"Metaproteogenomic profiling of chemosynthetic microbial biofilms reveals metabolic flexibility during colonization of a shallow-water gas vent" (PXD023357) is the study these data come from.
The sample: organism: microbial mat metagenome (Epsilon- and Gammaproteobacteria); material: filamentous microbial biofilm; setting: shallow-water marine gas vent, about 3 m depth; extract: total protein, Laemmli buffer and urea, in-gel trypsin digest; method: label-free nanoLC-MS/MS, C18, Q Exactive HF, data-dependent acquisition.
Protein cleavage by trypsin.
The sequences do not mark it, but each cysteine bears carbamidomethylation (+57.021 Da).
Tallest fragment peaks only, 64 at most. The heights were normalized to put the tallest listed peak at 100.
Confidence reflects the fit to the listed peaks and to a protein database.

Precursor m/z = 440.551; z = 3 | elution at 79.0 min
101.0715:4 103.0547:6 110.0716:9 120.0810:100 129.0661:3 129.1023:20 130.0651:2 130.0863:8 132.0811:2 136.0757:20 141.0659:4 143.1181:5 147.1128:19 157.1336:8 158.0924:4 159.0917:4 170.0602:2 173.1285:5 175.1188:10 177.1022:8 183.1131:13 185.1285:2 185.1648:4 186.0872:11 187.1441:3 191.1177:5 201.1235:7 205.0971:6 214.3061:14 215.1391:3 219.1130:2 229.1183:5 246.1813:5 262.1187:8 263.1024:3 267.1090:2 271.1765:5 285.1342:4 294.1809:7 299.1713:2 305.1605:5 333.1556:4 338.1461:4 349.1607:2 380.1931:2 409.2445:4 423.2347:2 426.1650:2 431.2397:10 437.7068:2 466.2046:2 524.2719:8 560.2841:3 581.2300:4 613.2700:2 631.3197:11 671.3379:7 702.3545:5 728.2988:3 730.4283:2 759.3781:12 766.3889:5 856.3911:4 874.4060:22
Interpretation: FGGAIDGAAEHFK, probability 0.99
Modified residues: none
Elemental formula: C60H86N16O18
Calculated mass: 1318.6306 Da
Measured neutral mass: 1318.631 Da
Residues the ladder does not order: F1-G2
Assigned peaks: GA-CO internal 101.0715, immonium H 110.0716, immonium F 120.0810, GA internal 129.0661, y1-H2O 129.1023, y1-NH3 130.0863, y1 147.1128, AI-CO internal 157.1336, a2 177.1022, AI internal 185.1285, GGA internal 186.0872, ID-CO internal 201.1235, b2 205.0971, ID internal 229.1183, b3 262.1187, EH internal 267.1090, HF internal 285.1342, y2 294.1809, GGAI internal 299.1713, a4 305.1605, b4 333.1556, AEH internal 338.1461, y7^2+ 380.1931, y3 431.2397, y8^2+ 437.7068, y4 560.2841, y5 631.3197, y6 702.3545, y7 759.3781, y8-H2O 856.3911, y8 874.4060